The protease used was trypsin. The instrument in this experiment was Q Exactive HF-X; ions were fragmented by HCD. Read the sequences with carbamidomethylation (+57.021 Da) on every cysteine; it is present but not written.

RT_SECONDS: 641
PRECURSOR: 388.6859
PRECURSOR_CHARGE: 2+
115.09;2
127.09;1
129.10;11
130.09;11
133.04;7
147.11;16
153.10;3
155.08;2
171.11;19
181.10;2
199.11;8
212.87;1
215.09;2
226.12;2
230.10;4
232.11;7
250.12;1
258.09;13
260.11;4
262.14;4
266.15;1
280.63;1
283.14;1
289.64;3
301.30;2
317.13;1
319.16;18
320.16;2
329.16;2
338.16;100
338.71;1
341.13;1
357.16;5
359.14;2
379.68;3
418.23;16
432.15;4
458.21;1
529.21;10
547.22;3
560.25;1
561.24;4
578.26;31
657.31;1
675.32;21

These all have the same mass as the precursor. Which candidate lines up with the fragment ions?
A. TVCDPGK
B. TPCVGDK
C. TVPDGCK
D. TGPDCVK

B fits best.

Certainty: 0.99
Peak identities: 129.10: y1-H2O; 130.09: y1-NH3; 133.04: imm C(cam); 147.11: y1; 171.11: a2; 181.10: b2-H2O; 199.11: b2; 230.10: int. PC-CO; 232.11: int. CV-CO; 258.09: int. PC; 260.11: int. CV; 262.14: y2; 280.63: y5-H2O^2; 289.64: y5^2; 317.13: int. CVG; 319.16: y3; 329.16: y6-H2O^2; 338.16: y6^2; 341.13: b3-H2O; 357.16: int. PCV; 359.14: b3; 379.68: precursor-H2O^2; 418.23: y4; 458.21: b4; 529.21: int. PCVGD; 560.25: y5-H2O; 561.24: y5-NH3; 578.26: y5; 657.31: y6-H2O; 675.32: y6